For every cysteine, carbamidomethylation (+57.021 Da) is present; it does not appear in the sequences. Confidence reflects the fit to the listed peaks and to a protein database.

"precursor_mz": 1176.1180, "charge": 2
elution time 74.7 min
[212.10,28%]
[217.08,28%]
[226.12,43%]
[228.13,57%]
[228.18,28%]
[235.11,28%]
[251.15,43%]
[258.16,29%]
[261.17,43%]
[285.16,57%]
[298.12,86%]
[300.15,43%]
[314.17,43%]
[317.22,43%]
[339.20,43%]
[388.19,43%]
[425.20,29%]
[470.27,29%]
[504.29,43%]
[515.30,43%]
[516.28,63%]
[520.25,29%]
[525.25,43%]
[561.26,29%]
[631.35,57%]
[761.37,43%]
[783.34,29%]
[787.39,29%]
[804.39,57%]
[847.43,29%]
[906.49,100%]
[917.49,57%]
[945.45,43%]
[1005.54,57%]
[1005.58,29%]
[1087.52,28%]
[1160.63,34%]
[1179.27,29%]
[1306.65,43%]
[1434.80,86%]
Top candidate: GVQYLNEIKDSVVAGFQWAVK (fairly confident, 90%)
Precursor mass error: -4.5 ppm; Intensity explained: 37%; Bonds covered: 8 of 20; Neutral mass: 2350.221 Da
Assignments: y3 at 317.22, y5 at 631.35, y8 at 906.49, y9 at 1005.54, y12 at 1306.65, y13 at 1434.80, b3 at 285.16, b7 at 804.39, b8 at 917.49, int VAG at 228.13, int LNEI at 470.27

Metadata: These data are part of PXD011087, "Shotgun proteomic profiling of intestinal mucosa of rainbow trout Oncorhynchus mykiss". Derived from Oncorhynchus mykiss. Sample conditions: material: posterior intestinal mucosa; treatment: Yersinia ruckeri biotype 1 (CSF007-82) bath exposure; time: 3 days post exposure; extract: FASP tryptic digest. Digestion protease: trypsin. Instrument = TripleTOF 5600.